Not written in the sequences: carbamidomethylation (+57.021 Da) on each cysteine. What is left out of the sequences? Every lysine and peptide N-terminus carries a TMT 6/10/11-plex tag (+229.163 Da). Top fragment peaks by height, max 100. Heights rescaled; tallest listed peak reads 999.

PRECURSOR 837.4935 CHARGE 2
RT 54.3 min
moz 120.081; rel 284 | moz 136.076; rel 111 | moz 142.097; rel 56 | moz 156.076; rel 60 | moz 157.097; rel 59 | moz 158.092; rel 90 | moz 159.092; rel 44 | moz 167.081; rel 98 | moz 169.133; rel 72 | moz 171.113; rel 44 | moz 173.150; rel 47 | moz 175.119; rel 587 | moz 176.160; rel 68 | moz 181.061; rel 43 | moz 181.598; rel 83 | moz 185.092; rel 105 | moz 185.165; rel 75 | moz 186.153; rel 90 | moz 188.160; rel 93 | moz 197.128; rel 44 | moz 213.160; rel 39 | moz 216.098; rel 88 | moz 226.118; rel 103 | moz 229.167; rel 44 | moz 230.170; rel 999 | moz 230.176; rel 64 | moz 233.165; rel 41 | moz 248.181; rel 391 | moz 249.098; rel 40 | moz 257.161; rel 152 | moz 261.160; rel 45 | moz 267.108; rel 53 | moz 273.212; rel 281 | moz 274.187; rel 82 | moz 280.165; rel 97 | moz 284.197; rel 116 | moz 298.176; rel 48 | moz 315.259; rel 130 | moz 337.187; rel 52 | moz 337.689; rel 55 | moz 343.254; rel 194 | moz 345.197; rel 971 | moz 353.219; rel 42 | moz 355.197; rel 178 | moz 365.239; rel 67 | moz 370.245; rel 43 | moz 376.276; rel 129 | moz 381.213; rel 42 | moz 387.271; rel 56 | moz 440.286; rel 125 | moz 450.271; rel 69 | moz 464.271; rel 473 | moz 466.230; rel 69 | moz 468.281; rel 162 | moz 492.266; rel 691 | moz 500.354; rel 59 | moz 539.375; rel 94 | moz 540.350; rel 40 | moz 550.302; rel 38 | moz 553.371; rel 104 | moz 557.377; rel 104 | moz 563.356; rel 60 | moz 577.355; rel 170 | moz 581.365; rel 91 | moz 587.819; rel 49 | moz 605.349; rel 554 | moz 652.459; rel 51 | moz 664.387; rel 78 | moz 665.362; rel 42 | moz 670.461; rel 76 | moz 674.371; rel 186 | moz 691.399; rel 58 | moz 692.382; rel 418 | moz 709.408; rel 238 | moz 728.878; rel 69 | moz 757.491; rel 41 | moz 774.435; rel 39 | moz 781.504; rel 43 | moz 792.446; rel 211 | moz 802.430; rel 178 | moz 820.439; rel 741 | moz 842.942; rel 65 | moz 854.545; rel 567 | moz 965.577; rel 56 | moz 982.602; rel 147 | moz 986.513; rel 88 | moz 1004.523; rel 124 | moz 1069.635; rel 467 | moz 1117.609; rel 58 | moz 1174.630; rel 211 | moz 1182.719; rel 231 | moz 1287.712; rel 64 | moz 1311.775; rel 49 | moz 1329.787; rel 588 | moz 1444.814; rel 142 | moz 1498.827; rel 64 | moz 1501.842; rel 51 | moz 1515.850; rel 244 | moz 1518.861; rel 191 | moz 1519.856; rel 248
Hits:
1) DFLSQPSLGLLVR (prob. 0.99)
Theoretical neutral mass: 1672.9715 Da
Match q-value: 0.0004
Source protein: TIAM Rac1 associated GEF 1 (Tiam1, A0ABK0LCY7)
Position in protein: 931-943
Annotation:
230.170	intact tag
345.197	b1
820.439	b5
492.266	b2
1329.787	y12
175.119	y1
854.545	y8
605.349	b3
464.271	a2
1069.635	y10
692.382	b4
120.081	immonium F
1182.719	y11
792.446	a5
1174.630	b9
674.371	b4-H2O
802.430	b5-H2O
355.197	int(PSLG)
577.355	a3
468.281	int(PSLGL)
257.161	y2-NH3
982.602	y9
1004.523	b7
284.197	int(LGL)
185.092	int(PS)
557.377	y5
226.118	int(QP)
167.081	int(PS-H2O)
280.165	int(PSL-H2O)
581.365	int(PSLGLL)
158.092	y1-NH3
216.098	int(SQ)
986.513	b7-H2O
274.187	y2
664.387	a4
670.461	y6
185.165	int(LV-CO)
1287.712	b10
157.097	int(PS-CO)
500.354	y4
1117.609	b8
965.577	y9-NH3
387.271	y3
1311.775	y12-H2O
298.176	int(PSL)
261.160	int(FL)
171.113	int(LG)
370.245	y3-NH3
757.491	y7
233.165	int(FL-CO)
540.350	y5-NH3
213.160	int(LV)

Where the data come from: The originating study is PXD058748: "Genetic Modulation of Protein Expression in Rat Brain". Sample organism: Rattus norvegicus. Recorded for this sample: material: whole brain. The peptides come from proteins digested with trypsin. The instrument in this experiment was Orbitrap Fusion; ions were fragmented by HCD.